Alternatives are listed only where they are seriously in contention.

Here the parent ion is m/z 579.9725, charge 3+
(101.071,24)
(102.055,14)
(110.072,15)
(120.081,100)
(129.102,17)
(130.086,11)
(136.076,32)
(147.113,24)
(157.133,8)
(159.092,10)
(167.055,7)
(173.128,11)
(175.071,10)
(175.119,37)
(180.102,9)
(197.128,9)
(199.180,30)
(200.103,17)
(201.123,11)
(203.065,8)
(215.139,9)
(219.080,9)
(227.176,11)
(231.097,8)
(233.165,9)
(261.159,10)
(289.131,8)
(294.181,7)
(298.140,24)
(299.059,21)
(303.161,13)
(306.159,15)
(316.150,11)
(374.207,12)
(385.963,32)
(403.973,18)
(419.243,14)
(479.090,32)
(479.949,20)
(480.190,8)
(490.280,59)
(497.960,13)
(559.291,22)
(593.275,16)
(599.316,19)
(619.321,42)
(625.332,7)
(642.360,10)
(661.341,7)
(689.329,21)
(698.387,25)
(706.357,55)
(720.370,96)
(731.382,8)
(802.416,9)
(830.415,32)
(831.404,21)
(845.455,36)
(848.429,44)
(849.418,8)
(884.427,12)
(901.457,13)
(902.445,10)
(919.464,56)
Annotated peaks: 175.119 -> y1+ +R, 306.159 -> y2+ +M, 419.243 -> y3+ +L, 490.280 -> y4+ +A, 619.321 -> y5+ +E, 720.370 -> y6+ +T, 848.429 -> y7+ +Q, 919.464 -> y8+ +A, 227.176 -> b2+ +IL, 374.207 -> b3+ +M[Oxidation], 559.291 -> b5+ +AN, 706.357 -> b6+ +F, 289.131 -> y2-NH3+, 830.415 -> y7-H2O+, 831.404 -> y7-NH3+, 901.457 -> y8-H2O+, 902.445 -> y8-NH3+, 642.360 -> b6-CH4SO+, 689.329 -> b6-NH3+, 802.416 -> b7-NH3+, 199.180 -> a2+, 200.103 -> int(AQ), 219.080 -> int(M[Oxidation]A), 231.097 -> int(TE), 233.165 -> int(FL-CO), 261.159 -> int(FL), 480.190 -> int(M[Oxidation]ANF), 101.071 -> immonium Q, 102.055 -> immonium E, 120.081 -> immonium F
Peptide: ILM[Oxidation]ANFLAQTEALMR (secure, 99%)
Molecular formula: C76H128N20O22S2
Precursor mass error: +0.2 ppm
Protein match: Glucose-6-phosphate isomerase (gpia, A0A8M1PDD1)
Protein's organism: Danio rerio

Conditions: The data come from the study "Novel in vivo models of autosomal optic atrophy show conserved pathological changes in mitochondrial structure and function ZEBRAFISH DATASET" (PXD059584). Organism of origin: Danio rerio. Recorded for this sample: material: larval heads. Digested with trypsin. Measured on Q Exactive. Fragment peaks have been charge-reduced to 1+ wherever their charge could be determined.